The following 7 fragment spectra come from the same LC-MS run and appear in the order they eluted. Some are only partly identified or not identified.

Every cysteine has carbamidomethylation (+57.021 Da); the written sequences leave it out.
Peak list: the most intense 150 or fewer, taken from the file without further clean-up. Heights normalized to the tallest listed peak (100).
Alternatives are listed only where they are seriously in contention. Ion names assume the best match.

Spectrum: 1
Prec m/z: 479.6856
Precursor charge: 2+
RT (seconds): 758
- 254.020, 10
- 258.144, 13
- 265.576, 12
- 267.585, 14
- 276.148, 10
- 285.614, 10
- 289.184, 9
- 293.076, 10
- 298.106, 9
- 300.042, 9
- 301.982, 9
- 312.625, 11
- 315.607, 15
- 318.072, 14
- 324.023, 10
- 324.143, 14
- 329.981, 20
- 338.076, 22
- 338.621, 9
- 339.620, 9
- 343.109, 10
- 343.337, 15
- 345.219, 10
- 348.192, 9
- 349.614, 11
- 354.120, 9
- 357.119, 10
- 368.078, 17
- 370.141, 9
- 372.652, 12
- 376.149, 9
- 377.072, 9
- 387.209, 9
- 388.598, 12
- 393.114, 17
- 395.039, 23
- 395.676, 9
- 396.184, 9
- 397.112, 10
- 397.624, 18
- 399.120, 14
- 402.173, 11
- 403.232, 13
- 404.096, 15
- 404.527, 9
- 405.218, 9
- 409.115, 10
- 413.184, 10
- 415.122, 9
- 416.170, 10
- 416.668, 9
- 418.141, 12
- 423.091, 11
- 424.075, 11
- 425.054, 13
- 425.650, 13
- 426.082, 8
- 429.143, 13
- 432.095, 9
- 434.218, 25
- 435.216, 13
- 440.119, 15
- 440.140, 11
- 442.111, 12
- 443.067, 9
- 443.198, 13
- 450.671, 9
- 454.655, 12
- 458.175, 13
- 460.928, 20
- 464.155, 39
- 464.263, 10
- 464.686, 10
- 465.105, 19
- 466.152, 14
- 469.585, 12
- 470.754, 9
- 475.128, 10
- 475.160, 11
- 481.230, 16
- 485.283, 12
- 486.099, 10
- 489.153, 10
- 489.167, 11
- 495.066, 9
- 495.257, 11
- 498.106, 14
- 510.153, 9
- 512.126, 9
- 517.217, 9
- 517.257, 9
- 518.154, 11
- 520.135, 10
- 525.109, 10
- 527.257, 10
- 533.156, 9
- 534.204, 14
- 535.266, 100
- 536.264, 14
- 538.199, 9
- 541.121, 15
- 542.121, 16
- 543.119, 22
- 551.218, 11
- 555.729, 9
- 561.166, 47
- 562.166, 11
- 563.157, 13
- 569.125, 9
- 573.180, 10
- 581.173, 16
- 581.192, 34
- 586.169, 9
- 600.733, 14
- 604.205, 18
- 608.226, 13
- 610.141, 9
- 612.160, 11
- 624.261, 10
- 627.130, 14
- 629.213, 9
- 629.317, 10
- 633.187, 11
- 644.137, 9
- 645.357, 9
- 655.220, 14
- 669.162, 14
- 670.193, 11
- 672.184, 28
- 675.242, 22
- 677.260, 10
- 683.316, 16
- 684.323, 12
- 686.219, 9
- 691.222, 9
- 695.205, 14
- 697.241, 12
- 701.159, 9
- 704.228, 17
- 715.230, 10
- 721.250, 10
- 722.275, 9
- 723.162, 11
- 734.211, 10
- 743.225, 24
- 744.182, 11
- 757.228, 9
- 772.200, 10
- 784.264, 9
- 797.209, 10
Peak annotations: no assignments
Proposed sequence: unidentified
Observed mass: 957.357 Da

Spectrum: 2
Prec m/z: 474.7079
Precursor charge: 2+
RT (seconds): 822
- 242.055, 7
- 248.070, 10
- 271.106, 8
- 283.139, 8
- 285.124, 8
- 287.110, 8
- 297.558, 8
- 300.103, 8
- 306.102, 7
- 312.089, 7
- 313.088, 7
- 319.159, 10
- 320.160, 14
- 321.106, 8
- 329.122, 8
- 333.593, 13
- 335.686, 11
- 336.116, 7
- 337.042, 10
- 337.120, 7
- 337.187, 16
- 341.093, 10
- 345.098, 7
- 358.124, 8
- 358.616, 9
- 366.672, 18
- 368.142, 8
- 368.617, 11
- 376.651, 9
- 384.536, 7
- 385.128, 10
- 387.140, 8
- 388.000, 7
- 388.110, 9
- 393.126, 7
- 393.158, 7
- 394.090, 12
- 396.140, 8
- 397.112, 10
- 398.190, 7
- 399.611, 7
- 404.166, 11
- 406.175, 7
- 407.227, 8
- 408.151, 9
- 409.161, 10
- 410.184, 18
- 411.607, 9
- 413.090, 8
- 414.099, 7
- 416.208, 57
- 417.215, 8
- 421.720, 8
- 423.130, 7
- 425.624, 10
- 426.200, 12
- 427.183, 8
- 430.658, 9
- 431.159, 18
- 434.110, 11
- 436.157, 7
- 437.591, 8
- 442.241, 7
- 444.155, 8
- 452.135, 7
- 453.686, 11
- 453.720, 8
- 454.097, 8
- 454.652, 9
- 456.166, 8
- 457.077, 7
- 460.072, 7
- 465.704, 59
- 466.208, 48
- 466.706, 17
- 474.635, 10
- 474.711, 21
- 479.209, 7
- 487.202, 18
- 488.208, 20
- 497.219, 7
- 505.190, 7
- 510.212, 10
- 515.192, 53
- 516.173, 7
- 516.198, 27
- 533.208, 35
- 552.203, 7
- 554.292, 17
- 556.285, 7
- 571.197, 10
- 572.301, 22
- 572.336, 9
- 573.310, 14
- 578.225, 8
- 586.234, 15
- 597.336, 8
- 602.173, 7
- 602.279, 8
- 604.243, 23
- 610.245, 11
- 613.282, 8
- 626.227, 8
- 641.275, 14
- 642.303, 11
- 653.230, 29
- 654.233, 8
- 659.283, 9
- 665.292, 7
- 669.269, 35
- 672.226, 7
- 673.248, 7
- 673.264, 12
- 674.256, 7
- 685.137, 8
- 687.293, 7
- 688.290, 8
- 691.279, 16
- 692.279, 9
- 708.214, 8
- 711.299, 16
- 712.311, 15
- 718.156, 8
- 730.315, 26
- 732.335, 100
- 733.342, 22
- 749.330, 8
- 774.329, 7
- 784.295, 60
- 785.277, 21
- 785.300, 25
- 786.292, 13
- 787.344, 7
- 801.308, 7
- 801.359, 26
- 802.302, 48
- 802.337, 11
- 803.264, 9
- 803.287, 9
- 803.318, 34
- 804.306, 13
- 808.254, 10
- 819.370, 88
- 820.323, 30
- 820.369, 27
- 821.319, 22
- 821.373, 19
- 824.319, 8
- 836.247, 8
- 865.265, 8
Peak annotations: no assignments
Proposed sequence: unknown
Observed mass: 947.401 Da

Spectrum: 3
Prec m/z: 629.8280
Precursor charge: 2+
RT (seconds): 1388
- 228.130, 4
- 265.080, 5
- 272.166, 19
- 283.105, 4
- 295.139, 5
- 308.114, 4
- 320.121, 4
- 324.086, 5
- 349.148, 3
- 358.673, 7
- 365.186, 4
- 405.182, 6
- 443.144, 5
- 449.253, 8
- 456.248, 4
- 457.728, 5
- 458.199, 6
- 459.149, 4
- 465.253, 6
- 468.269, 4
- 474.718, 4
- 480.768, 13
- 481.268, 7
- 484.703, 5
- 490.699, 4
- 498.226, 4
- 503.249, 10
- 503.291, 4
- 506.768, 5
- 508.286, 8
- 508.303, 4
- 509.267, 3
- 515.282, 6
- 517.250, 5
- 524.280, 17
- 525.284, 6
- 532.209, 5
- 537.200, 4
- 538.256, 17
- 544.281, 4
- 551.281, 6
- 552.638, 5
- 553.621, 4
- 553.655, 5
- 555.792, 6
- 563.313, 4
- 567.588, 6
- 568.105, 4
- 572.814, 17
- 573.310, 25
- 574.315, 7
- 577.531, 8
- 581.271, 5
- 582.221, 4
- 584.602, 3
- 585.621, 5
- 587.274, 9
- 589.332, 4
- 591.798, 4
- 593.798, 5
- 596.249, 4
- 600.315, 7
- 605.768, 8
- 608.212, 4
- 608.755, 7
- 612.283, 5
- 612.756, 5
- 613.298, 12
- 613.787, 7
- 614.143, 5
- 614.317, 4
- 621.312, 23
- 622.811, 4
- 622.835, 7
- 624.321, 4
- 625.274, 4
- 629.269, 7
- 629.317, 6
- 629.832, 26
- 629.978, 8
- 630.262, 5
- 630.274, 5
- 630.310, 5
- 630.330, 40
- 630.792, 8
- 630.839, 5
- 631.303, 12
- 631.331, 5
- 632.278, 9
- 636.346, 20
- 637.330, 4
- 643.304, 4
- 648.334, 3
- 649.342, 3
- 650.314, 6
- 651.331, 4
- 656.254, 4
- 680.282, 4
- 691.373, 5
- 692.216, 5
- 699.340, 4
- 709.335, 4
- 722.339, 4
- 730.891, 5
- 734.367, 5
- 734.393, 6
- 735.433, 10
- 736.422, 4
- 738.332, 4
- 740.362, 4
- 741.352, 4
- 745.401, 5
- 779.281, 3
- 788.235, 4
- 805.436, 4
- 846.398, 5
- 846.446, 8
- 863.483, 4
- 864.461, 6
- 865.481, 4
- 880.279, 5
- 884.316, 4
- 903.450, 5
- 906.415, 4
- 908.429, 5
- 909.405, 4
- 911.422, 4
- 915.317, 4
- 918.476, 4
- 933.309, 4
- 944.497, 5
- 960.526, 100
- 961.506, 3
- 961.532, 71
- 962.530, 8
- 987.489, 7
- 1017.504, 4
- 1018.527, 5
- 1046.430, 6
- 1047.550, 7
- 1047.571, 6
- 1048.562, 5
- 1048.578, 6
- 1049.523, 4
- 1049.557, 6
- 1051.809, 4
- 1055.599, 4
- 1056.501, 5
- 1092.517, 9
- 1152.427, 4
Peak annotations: 621.312 precursor-NH3++, 272.166 y2, 503.249 y5, 987.489 b9, 600.315 b5, 944.497 y8, 228.130 b2
Proposed sequence: QVSRERSGSPR
Match probability: 45%
Lower-ranked matches: nothing close
Observed mass: 1257.641 Da

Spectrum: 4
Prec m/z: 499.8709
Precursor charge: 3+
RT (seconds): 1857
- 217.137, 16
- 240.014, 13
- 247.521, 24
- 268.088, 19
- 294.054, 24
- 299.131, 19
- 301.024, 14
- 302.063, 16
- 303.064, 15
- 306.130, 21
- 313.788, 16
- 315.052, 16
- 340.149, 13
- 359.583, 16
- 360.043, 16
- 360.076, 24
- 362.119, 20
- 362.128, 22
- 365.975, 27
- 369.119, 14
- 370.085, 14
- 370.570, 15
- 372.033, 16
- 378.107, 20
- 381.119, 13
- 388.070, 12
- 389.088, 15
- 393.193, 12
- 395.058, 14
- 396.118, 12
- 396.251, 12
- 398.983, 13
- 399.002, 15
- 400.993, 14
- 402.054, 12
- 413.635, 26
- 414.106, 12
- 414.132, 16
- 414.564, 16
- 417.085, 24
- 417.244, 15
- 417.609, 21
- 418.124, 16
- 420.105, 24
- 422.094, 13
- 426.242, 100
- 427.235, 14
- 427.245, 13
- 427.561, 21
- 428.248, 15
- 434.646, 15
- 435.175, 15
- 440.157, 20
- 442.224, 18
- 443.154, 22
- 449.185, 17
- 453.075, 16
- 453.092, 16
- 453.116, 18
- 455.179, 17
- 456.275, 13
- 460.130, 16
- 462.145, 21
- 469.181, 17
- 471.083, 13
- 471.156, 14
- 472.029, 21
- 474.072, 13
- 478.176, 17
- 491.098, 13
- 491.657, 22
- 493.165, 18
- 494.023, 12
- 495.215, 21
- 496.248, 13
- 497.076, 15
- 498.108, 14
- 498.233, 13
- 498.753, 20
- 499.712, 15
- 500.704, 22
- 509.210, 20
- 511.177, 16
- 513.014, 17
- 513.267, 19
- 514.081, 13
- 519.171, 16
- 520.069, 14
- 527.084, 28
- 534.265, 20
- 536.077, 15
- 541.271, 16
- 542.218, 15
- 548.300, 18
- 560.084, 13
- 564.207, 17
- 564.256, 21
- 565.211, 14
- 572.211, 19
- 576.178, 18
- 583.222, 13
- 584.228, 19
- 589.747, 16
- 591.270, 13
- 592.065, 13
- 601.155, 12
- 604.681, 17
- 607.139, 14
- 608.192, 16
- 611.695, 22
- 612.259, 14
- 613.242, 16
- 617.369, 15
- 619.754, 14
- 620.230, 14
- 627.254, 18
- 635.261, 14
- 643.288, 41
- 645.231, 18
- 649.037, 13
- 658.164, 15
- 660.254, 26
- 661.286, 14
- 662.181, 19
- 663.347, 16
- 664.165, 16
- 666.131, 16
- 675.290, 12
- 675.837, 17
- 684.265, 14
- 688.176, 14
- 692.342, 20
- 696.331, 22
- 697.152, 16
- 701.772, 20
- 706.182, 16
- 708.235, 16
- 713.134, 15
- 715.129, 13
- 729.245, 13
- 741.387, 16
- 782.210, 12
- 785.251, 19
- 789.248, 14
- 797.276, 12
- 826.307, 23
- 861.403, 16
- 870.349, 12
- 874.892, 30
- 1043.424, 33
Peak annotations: no assignments
Proposed sequence: none found
Observed mass: 1496.591 Da

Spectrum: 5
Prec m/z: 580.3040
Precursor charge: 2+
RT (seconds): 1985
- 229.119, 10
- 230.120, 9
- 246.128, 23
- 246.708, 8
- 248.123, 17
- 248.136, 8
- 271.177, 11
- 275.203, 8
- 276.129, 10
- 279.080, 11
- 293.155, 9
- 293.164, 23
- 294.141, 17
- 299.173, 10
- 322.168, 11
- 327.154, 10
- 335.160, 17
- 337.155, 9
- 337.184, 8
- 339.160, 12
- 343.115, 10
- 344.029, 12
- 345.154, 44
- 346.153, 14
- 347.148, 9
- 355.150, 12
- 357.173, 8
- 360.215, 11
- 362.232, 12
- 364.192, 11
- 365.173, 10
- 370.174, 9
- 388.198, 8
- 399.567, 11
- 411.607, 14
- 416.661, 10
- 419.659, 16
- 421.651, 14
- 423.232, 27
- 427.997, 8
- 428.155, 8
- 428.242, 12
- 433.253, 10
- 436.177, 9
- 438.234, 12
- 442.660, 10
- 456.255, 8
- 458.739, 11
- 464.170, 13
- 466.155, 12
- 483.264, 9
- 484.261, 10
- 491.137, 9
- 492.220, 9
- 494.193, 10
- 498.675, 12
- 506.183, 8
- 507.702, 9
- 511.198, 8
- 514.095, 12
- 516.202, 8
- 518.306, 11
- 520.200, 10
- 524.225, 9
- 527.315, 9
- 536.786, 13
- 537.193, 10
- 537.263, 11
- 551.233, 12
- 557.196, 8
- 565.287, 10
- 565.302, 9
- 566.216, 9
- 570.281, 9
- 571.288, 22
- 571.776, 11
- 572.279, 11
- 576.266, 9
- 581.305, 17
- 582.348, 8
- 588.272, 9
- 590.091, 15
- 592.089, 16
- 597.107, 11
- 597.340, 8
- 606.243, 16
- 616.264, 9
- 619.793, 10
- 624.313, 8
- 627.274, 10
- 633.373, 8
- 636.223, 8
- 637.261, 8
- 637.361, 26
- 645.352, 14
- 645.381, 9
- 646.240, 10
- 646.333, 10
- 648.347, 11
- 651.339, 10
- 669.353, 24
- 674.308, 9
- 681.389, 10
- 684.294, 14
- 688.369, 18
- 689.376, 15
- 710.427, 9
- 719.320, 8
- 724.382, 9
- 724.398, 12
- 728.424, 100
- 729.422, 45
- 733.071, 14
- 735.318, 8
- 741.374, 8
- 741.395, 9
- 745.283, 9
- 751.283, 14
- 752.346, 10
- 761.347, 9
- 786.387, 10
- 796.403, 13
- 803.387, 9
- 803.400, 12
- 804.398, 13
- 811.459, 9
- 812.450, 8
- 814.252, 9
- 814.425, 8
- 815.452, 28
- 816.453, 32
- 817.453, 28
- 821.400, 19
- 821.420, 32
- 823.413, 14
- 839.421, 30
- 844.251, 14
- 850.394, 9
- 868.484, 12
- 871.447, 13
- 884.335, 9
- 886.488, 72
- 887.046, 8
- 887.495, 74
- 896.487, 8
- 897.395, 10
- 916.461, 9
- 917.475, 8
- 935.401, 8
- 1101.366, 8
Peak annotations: 728.424 y7, 887.495 y9 13C, 886.488 y9, 729.422 y7 13C, 345.154 b3, 815.452 y8, 868.484 y9-H2O, 588.272 a6, 616.264 b6, 527.315 y5-NH3
Proposed sequence: CIASPSTPKAK
Match probability: 55%
Lower-ranked matches: nothing close
Observed mass: 1158.593 Da

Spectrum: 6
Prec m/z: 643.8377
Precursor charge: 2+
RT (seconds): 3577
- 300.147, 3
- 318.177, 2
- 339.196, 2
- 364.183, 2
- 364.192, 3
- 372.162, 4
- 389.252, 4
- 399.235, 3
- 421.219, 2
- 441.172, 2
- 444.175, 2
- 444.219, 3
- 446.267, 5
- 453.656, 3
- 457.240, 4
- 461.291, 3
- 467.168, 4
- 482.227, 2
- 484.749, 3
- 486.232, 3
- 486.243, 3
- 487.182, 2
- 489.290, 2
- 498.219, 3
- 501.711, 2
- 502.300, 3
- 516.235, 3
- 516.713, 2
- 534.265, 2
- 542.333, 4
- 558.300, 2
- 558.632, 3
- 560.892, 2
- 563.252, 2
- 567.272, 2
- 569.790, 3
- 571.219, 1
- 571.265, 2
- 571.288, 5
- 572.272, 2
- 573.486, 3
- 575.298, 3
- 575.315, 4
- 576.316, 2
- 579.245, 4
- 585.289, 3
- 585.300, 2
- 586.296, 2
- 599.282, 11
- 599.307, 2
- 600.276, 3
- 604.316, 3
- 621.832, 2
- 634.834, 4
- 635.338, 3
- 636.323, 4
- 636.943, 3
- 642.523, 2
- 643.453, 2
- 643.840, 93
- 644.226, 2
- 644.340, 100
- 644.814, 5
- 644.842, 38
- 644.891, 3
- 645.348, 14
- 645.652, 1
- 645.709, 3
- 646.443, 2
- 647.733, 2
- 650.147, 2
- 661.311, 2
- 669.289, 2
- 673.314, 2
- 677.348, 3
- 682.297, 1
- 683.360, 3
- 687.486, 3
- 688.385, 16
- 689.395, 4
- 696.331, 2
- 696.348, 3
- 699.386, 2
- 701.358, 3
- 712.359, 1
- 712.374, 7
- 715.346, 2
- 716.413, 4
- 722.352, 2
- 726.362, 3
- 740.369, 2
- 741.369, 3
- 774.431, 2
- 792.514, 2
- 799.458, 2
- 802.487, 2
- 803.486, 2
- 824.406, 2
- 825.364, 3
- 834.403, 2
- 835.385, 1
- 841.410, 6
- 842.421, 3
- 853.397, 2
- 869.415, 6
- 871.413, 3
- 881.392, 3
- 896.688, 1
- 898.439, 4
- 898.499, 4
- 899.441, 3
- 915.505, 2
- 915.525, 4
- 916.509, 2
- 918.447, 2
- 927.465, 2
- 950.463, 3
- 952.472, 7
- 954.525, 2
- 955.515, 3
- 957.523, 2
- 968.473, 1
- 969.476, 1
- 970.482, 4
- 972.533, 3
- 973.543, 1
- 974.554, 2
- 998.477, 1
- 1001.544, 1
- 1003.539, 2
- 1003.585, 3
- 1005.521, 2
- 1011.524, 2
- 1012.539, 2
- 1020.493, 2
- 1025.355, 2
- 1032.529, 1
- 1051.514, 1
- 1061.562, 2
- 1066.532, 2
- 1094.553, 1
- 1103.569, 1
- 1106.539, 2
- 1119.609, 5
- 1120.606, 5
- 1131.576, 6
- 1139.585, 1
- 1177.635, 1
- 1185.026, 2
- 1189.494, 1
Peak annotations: no assignments
Proposed sequence: unidentified
Observed mass: 1285.661 Da

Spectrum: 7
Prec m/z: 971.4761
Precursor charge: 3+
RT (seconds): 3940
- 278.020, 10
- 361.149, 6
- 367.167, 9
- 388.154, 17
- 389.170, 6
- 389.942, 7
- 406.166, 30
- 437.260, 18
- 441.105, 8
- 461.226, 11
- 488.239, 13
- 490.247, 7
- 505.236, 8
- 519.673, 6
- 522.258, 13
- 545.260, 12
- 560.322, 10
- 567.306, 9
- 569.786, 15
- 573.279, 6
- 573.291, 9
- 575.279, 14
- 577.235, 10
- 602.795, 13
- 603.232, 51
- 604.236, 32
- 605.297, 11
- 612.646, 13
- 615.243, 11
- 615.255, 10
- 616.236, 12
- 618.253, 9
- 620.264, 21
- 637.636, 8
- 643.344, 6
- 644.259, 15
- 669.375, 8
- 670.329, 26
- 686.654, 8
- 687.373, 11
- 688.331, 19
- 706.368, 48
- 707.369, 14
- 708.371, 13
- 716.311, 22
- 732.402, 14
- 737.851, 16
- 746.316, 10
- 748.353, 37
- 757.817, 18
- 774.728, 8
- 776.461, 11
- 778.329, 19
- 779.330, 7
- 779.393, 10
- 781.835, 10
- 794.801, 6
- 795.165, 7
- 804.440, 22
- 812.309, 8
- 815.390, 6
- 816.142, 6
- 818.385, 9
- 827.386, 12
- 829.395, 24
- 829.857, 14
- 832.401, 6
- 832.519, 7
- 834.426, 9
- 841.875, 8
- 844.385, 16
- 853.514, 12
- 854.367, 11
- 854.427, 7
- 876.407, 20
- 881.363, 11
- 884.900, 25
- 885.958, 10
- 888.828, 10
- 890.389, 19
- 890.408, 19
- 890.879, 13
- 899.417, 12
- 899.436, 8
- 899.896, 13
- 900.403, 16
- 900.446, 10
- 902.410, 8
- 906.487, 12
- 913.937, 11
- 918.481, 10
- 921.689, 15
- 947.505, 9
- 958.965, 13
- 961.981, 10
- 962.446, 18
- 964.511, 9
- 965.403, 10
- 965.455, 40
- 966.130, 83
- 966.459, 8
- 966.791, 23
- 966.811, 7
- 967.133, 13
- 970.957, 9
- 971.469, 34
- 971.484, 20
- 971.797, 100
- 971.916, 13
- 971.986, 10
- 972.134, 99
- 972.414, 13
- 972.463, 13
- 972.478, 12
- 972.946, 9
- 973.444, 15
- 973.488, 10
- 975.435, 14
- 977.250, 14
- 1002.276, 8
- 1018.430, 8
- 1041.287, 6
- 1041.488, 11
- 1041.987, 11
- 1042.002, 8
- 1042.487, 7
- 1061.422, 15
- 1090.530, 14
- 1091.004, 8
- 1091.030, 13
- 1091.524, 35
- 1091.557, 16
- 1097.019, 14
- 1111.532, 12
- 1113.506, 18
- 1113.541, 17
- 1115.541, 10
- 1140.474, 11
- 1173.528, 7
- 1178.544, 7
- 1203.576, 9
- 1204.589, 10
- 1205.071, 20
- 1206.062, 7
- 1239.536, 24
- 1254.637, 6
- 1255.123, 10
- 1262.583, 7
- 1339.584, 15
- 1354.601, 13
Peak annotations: no assignments
Proposed sequence: unidentified
Observed mass: 2911.406 Da

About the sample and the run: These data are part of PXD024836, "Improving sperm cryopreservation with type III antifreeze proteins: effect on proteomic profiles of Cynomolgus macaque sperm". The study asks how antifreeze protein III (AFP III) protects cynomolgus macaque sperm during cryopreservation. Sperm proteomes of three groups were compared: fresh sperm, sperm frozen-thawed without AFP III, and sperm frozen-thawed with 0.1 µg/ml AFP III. Experimental condition: organism: Macaca fascicularis; material: sperm. Peptides were produced with trypsin as the protease. What were the spectra measured on? timsTOF Pro.